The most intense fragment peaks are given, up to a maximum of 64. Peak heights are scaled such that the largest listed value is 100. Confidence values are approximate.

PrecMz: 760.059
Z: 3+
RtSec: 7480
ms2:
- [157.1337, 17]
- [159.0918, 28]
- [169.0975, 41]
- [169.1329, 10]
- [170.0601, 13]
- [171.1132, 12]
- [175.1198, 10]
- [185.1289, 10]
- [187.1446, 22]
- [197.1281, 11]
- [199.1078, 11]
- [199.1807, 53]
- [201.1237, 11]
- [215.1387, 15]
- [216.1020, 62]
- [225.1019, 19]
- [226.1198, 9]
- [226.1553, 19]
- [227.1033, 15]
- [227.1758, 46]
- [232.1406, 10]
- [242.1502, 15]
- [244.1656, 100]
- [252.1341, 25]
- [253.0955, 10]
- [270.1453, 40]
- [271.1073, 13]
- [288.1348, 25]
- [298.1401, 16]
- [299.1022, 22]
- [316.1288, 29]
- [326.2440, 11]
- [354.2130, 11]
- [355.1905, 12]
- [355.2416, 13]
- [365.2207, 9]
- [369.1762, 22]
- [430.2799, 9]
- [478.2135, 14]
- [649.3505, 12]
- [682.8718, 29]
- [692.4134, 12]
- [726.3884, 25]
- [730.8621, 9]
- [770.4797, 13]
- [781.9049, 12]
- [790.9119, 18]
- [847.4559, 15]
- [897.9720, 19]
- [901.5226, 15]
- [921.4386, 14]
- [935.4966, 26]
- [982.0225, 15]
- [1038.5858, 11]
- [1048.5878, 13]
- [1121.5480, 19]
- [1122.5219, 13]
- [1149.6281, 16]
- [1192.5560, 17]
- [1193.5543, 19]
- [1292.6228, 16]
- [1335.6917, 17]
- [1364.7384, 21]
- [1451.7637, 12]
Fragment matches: 244.1656: y2, 770.4797: y7, 901.5226: y8, 1038.5858: y9, 1364.7384: y12, 682.8718: y12(2+), 1451.7637: y13, 726.3884: y13(2+), 790.9119: y14(2+), 847.4559: y15(2+), 897.9720: y16(2+), 982.0225: y18(2+), 316.1288: b2, 226.1553: y2-H2O, 354.2130: y3-H2O, 781.9049: y14-H2O(2+), 1122.5219: b10-NH3, 288.1348: a2, 252.1341: internal PAT-H2O, 270.1453: internal PAT, 298.1401: internal EPA, 159.0918: imm(W)
Rank 1: WEPATIESPQTHMALTLQPK, probability 99%
Chemical formula: C102H160N26O31S
Calculated monoisotopic mass: 2277.1464 Da
Cleavages seen: 10 of 19
Protein match: Carboxylesterase type B domain-containing protein (cest-25, Q9BL43)
Taxon: Caenorhabditis elegans
Stretches of unproven order: W1-E2, P3-A4, P9-T11, A14-Q18, P19-K20

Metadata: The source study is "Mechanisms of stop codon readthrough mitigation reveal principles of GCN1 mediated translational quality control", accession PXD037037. Organisms in this study: Caenorhabditis elegans and Homo sapiens. The digest was prepared with trypsin. Instrument used: Q Exactive HF. Fragmentation used: HCD.